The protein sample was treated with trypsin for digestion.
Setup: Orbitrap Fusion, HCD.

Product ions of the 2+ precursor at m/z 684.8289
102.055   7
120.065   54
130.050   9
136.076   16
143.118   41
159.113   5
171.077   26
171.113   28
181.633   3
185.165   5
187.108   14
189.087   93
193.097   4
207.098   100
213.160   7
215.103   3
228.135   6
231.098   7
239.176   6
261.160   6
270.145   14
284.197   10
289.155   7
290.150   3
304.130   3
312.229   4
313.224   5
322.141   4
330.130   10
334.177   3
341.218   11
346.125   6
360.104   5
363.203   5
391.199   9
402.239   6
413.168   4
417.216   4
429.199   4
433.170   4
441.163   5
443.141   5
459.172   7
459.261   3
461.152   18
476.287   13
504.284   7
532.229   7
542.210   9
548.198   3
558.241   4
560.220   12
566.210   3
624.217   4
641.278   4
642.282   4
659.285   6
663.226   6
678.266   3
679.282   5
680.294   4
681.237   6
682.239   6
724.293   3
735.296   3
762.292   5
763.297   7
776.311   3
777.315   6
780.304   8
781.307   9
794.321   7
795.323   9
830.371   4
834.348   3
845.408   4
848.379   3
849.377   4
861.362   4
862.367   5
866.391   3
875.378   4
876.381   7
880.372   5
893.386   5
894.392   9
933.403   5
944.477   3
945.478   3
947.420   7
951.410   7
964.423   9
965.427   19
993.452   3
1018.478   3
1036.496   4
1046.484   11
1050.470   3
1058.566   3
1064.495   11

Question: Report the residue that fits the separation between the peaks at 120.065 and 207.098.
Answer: Observed difference: 87.033. Matching residue: serine (S). Residue mass: 87.032.

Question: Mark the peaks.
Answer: 120.07 -> y1, 207.10 -> y2, 171.11 -> b2, 284.20 -> b3, 341.22 -> b4, 504.28 -> b5, 964.42 -> b9, 102.06 -> y1-H2O, 189.09 -> y2-H2O, 143.12 -> a2, 313.22 -> a4, 476.29 -> a5, 159.11 -> VS-CO internal, 187.11 -> VS internal, 215.10 -> DV internal, 231.10 -> TE internal, 304.13 -> GYT-H2O internal, 322.14 -> GYT internal, 330.13 -> DDV internal, 334.18 -> LGY internal, 346.13 -> TED internal, 360.10 -> EDD internal, 429.20 -> DDVV internal, 459.17 -> EDDV internal, 461.15 -> TEDD internal, 136.08 -> imm Y

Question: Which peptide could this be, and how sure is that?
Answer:
1) GILGYTEDDVVST | 99%